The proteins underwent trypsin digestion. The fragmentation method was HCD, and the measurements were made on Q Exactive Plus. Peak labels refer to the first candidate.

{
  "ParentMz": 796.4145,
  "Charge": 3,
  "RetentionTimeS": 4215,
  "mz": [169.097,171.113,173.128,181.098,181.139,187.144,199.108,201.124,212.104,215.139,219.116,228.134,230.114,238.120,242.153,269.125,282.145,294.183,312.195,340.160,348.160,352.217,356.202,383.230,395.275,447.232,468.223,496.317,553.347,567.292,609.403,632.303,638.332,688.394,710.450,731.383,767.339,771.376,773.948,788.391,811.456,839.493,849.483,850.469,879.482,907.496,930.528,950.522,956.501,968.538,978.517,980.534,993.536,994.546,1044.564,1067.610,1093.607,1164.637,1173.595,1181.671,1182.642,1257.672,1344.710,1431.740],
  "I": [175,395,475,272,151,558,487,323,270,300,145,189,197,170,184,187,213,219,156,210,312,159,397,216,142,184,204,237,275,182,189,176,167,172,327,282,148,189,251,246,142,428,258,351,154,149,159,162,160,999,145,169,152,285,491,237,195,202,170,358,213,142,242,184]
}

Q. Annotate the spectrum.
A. {"181.139": "y1 +R(+6.02)", "395.275": "y3 +TL", "496.317": "y4 +T", "609.403": "y5 +L", "710.450": "y6 +T", "839.493": "y7 +E", "968.538": "y8 +E", "1067.610": "y9 +V", "1344.710": "y11 +YN", "1431.740": "y12 +S", "201.124": "b2 +TV", "348.160": "b3 +M(+15.99)", "447.232": "b4 +V", "632.303": "b6 +AN", "731.383": "b7 +V", "788.391": "b8 +G", "956.501": "b10 +PA", "950.522": "y8-H2O", "1164.637": "y10-NH3", "383.230": "b4-CH4SO", "771.376": "b8-NH3", "173.128": "a2"}

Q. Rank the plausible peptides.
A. TVM(+15.99)VANVGPASYNVEETLTTLR(+6.02) (99%)

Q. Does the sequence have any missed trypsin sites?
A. Count: 0.

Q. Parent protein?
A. Kinesin-like protein KIF3B (KIF3B, O15066), residues 311 to 332.